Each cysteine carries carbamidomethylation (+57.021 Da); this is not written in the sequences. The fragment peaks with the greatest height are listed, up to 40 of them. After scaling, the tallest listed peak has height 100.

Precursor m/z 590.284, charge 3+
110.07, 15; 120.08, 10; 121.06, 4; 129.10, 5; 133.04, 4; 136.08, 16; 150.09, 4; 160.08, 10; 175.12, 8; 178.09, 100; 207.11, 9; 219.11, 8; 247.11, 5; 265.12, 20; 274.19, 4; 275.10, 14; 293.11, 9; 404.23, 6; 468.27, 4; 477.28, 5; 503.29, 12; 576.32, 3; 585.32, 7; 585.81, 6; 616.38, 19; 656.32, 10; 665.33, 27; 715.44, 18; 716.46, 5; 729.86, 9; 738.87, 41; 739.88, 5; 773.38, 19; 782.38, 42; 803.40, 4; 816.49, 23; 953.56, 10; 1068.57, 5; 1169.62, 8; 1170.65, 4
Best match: (+42.01)-YSFCTDHTVLVQTR [0.99]
Modifications: acetylation on the N-terminus
Share of listed intensity explained: 87%
Neutral mass: 1767.830 Da
Order not shown by the fragments: Q12-T13
Interpreted peaks: 110.07 is imm H | 120.08 is imm F | 133.04 is imm C(cam) | 136.08 is imm Y | 175.12 is y1 | 178.09 is a1 | 265.12 is a2 | 275.10 is b2-H2O | 293.11 is b2 | 404.23 is y3 | 468.27 is y8-H2O 2+ | 477.28 is y8 2+ | 503.29 is y4 | 576.32 is y10-H2O 2+ | 585.32 is y10 2+ | 616.38 is y5 | 656.32 is y11-H2O 2+ | 665.33 is y11 2+ | 715.44 is y6 | 729.86 is y12-H2O 2+ | 738.87 is y12 2+ | 773.38 is y13-H2O 2+ | 782.38 is y13 2+ | 816.49 is y7 | 953.56 is y8 | 1068.57 is y9 | 1169.62 is y10

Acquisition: This one is from Homo sapiens. The digest was prepared with trypsin. Fragmented by HCD.